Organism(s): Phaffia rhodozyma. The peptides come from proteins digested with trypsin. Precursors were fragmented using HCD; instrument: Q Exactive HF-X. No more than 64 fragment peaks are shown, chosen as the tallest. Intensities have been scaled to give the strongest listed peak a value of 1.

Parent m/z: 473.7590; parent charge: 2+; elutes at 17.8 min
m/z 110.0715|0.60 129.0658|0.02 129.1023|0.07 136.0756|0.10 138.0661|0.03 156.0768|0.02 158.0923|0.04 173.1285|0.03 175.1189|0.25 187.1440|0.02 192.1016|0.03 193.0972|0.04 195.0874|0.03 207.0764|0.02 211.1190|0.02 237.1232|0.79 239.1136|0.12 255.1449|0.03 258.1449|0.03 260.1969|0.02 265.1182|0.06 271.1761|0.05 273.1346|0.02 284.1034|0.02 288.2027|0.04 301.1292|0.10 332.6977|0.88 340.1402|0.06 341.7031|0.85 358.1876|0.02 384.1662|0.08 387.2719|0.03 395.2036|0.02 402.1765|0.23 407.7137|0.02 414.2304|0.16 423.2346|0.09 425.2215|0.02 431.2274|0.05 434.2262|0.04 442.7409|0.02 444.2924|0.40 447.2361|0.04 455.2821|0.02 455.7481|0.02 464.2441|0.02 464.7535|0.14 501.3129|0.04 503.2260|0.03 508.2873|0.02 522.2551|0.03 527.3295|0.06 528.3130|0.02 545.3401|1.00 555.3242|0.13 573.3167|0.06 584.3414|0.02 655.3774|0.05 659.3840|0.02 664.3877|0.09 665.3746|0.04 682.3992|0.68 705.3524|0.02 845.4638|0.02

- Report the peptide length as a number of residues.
  8 residues.

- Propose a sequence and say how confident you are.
  TYHTGVIR - 0.99

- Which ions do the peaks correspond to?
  [(175.1189, "y1 +R"), (288.2027, "y2 +I"), (387.2719, "y3 +V"), (444.2924, "y4 +G"), (545.3401, "y5 +T"), (682.3992, "y6 +H"), (341.7031, "y6^2+"), (845.4638, "y7 +Y"), (423.2346, "y7^2+"), (265.1182, "b2 +TY"), (402.1765, "b3 +H"), (503.2260, "b4 +T"), (158.0923, "y1-17"), (271.1761, "y2-17"), (527.3295, "y5-18"), (528.3130, "y5-17"), (664.3877, "y6-18"), (665.3746, "y6-17"), (332.6977, "y6-18^2+"), (414.2304, "y7-18^2+"), (384.1662, "b3-18"), (237.1232, "a2"), (464.7535, "parent-18^2+"), (211.1190, "internal-HT-28"), (239.1136, "internal-HT"), (258.1449, "internal-TGV"), (273.1346, "internal-YH-28"), (301.1292, "internal-YH"), (395.2036, "internal-HTGV"), (110.0715, "Imm-H"), (136.0756, "Imm-Y")]

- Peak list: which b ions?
  b2, b3 and b4.

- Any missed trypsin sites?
  Zero.

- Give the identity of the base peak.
  Ion: y5. m/z: 545.3401. Corresponds to the last 5 residues (TGVIR), charge 1+.

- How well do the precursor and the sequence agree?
  The computed m/z is 473.7589; the error is therefore +0.2 ppm.